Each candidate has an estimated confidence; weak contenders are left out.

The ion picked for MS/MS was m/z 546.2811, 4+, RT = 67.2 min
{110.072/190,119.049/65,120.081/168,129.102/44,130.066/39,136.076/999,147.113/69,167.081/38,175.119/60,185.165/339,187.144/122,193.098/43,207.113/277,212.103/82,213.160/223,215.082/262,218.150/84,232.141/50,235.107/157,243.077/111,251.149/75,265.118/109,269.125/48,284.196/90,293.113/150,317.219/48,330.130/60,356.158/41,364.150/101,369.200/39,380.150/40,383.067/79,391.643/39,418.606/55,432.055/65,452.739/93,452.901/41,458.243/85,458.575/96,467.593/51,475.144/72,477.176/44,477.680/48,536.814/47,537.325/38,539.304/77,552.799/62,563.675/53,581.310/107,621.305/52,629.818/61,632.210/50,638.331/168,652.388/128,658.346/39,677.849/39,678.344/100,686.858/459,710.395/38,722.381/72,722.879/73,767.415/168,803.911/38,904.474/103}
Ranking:
1. VLAYEYAPNGSLHDILH(+57.02)GR - 60%
Observed mass: 2181.095 Da
Peak identities:
110.072  immonium H
136.076  immonium Y
175.119  y1+
185.165  a2+
207.113  int(AY-CO)
212.103  int(PN)
213.160  b2+
232.141  y2+
235.107  int(AY)
251.149  int(LH)
265.118  int(YE-CO)
269.125  int(PNG)
284.196  b3+
293.113  int(YE)
356.158  int(PNGS)
364.150  int(AYE)
452.739  y7++
458.243  y12+++
458.575  y12+++ M+1
539.304  y4+
552.799  y9++
581.310  y10++
629.818  y11-NH3++
638.331  y11++
652.388  y5+
677.849  y12-H2O++
678.344  y12-NH3++
686.858  y12++
722.381  y13++
722.879  y13++ M+1
767.415  y6+
803.911  y14++
904.474  y7+

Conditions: Source organism: Arabidopsis thaliana. Sample conditions: material: immunoprecipitated protein; extract: immunoprecipitation, tryptic digest. Digestion enzyme: trypsin. The spectra come from Q Exactive HF, and fragmentation was by HCD.